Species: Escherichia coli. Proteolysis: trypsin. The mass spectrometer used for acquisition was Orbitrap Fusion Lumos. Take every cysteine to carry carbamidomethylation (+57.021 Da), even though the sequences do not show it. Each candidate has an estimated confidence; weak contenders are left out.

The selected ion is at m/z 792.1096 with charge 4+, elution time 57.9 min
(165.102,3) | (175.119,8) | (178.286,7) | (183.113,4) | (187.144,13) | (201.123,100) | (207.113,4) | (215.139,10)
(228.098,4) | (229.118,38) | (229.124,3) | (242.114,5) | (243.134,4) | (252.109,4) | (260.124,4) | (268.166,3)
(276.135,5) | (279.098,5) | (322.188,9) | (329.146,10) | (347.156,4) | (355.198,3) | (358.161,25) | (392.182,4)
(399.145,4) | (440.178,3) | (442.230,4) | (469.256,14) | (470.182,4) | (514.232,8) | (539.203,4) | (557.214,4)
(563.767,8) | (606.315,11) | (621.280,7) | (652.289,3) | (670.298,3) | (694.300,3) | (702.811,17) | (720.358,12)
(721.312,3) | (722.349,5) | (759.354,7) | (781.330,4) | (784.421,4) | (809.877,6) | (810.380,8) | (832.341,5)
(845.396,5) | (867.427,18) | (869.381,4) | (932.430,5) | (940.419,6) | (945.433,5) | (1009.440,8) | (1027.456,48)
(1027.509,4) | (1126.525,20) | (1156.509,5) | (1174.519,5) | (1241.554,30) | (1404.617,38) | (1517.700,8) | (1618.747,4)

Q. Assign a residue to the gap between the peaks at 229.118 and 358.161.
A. They sit 129.043 apart, and that matches glutamate (E) (residue mass 129.043).

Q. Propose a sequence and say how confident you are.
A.
  DLELGGHM(ox)ASFQSSATIYDVCFNHFFR, probability 99%

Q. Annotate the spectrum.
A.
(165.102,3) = unassigned | (175.119,8) = y1 | (178.286,7) = unassigned | (183.113,4) = unassigned | (187.144,13) = internal TI-CO | (201.123,100) = a2 | (207.113,4) = unassigned | (215.139,10) = internal TI
(228.098,4) = unassigned | (229.118,38) = b2 | (229.124,3) = unassigned | (242.114,5) = internal SAT-H2O | (243.134,4) = internal LE | (252.109,4) = internal NH | (260.124,4) = internal SAT | (268.166,3) = unassigned
(276.135,5) = internal FQ | (279.098,5) = internal YD | (322.188,9) = y2 | (329.146,10) = unassigned | (347.156,4) = internal SSAT | (355.198,3) = unassigned | (358.161,25) = b3 | (392.182,4) = internal IYD
(399.145,4) = internal GGHM(ox) | (440.178,3) = unassigned | (442.230,4) = unassigned | (469.256,14) = y3 | (470.182,4) = unassigned | (514.232,8) = b10^2 | (539.203,4) = unassigned | (557.214,4) = unassigned
(563.767,8) = y8^2 | (606.315,11) = y4 | (621.280,7) = y9^2 | (652.289,3) = unassigned | (670.298,3) = unassigned | (694.300,3) = y10-NH3^2 | (702.811,17) = y10^2 | (720.358,12) = y5
(721.312,3) = unassigned | (722.349,5) = b7 | (759.354,7) = y11^2 | (781.330,4) = unassigned | (784.421,4) = unassigned | (809.877,6) = y12^2 | (810.380,8) = y12^2 iso1 | (832.341,5) = unassigned
(845.396,5) = y13^2 | (867.427,18) = y6 | (869.381,4) = b8 | (932.430,5) = y15^2 | (940.419,6) = b9 | (945.433,5) = unassigned | (1009.440,8) = b10-H2O | (1027.456,48) = b10
(1027.509,4) = unassigned | (1126.525,20) = y8 | (1156.509,5) = b11-H2O | (1174.519,5) = b11 | (1241.554,30) = y9 | (1404.617,38) = y10 | (1517.700,8) = y11 | (1618.747,4) = y12